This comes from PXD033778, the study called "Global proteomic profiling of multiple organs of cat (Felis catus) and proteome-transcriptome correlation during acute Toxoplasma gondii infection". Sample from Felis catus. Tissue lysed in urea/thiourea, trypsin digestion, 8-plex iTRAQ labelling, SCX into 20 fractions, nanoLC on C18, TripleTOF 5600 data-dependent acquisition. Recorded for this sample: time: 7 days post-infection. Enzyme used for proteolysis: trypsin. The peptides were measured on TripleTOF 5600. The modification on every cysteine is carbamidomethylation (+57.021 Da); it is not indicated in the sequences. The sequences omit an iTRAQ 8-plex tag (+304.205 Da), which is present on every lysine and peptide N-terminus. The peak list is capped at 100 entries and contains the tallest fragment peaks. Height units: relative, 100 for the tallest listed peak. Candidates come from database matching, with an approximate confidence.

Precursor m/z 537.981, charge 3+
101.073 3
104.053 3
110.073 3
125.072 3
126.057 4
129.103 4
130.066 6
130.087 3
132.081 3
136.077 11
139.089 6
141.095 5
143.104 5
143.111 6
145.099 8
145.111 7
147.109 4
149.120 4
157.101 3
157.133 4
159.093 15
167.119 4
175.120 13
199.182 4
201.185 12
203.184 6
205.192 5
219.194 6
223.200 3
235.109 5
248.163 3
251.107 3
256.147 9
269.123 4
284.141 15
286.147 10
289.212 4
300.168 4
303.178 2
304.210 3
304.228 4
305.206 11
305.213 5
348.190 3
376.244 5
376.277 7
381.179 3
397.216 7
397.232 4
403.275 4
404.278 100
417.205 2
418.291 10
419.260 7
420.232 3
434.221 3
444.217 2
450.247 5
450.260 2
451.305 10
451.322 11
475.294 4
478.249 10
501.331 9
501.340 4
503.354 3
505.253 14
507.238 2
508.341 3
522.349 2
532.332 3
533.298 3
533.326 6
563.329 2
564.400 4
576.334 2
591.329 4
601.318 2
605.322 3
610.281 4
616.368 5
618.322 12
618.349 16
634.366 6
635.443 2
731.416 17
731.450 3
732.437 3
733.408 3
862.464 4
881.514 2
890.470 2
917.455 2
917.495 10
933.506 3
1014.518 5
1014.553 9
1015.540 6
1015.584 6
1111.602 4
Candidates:
* VPPPWLIAMQR, 99%
Modifications: only the fixed ones
Chemical formula: C69[13C]7H122N19[15N]O16S
Bonds covered: 10 of 10
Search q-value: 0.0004
Protein match: PSP proline-rich domain-containing protein (SF3B2, A0ABI8ART7)
Observed mass: 1610.921 Da
Fragment ions: 104.053 immonium M, 159.093 immonium W, 175.120 y1, 286.147 y2-NH3, 303.178 y2, 305.213 cleaved tag, 404.278 b1, 434.221 y3, 501.331 b2, 505.253 y4, 591.329 int. PPPWL, 601.318 y5-NH3, 618.349 y5, 731.416 y6, 881.514 b5, 917.495 y7, 1014.553 y8, 1111.602 y9